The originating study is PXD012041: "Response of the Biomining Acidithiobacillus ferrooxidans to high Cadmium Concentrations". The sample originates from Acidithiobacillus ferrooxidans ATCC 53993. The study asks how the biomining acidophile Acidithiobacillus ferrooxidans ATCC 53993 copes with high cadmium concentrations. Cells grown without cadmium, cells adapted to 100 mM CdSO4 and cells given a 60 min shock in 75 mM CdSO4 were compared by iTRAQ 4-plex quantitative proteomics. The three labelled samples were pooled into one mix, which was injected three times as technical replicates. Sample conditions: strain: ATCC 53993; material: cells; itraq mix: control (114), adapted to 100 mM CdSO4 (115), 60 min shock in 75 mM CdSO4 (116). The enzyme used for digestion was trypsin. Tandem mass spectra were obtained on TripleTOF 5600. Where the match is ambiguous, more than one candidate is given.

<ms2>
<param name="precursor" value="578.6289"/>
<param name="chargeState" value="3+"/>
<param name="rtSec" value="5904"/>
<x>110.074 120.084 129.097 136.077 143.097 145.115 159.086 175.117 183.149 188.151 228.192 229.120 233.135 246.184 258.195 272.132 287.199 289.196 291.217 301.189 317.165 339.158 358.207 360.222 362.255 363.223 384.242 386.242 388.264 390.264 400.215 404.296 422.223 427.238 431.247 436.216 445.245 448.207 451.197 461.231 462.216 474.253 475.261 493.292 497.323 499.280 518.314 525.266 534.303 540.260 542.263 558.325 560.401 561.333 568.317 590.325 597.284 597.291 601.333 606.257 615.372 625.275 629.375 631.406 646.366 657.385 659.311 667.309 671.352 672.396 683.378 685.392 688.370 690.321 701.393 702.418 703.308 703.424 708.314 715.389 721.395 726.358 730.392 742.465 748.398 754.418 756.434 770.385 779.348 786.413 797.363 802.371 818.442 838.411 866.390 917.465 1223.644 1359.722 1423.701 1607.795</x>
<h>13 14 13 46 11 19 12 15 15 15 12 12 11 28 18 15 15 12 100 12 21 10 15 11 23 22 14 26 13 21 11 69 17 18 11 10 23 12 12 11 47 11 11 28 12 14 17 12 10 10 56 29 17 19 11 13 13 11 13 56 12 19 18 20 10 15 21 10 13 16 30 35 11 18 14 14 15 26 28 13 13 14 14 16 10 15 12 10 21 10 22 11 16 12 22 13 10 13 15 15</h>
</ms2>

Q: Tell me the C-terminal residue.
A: Lysine, K.

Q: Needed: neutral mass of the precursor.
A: In daltons, 1732.865, from (m/z − 1.00728) × 3.

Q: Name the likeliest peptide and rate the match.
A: [iTRAQ4plex]-MADYTAYAPIMAK[iTRAQ4plex]
Estimated confidence: 0.99

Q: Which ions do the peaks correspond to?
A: 136.077 -> immonium Y; 291.217 -> y1; 362.255 -> y2; 462.216 -> b3; 493.292 -> y3; 597.284 -> a4; 625.275 -> b4; 703.424 -> y5; 708.314 -> b5-H2O; 779.348 -> b6-H2O; 797.363 -> b6

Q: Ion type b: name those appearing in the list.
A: b3, b4 and b6.

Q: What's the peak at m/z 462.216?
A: What appears at m/z 462.216 is b3, namely the first 3 residues (MAD), charge 1+.